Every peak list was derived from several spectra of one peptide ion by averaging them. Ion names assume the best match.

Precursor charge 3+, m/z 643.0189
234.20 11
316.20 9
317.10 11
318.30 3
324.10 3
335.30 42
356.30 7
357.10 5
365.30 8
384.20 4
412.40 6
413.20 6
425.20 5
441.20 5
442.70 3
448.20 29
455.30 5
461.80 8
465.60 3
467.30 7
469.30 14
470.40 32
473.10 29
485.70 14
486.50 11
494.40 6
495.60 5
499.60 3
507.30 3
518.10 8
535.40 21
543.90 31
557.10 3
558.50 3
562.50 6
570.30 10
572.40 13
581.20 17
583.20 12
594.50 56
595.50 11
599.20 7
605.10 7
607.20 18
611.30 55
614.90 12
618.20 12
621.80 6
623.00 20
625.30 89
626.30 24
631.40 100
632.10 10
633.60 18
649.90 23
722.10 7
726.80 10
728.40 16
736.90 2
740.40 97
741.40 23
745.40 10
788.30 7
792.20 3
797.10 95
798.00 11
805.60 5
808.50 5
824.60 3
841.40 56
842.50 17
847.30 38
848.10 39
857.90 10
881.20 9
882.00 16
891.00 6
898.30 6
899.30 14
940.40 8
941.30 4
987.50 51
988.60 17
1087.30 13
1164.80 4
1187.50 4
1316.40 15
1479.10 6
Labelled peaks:
- y2, 234.20
- y3, 335.30
- y4, 448.20
- y5, 611.30
- y6, 740.40
- y7, 841.40
- y8, 940.40
- y8++, 470.40
- y9++, 535.40
- b5, 469.30
- b7, 745.40
- b9, 987.50
- b9++, 494.40
- b10++, 543.90
- b11, 1187.50
- b11++, 594.50
- b14++, 797.10
- b15++, 847.30
- b16++, 891.00
- y8-H2O++, 461.80
- b7-NH3, 728.40
- b12-H2O++, 649.90
- b16-H2O++, 882.00
- y3-H2O or b6++, 317.10
- y6 iso1, 741.40
- y7 iso1, 842.50
- y8 iso1, 941.30
- b9 iso1, 988.60
Suggested sequence: LGALNYLLEVTEYLTSK
Est. probability: 99%
Next best: none in contention
Molecular formula: C89H143N19O28 | Matched intensity: 52% | Source protein: UPF0588 membrane protein C20F10.02c (SPBC20F10.02c, O42972) | Protein positions: 519-535 | Organism: Schizosaccharomyces pombe

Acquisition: The biological material was derived from Schizosaccharomyces pombe. Fragmentation technique: CID. Fragments were measured at unit resolution, so match them within 0.5 m/z.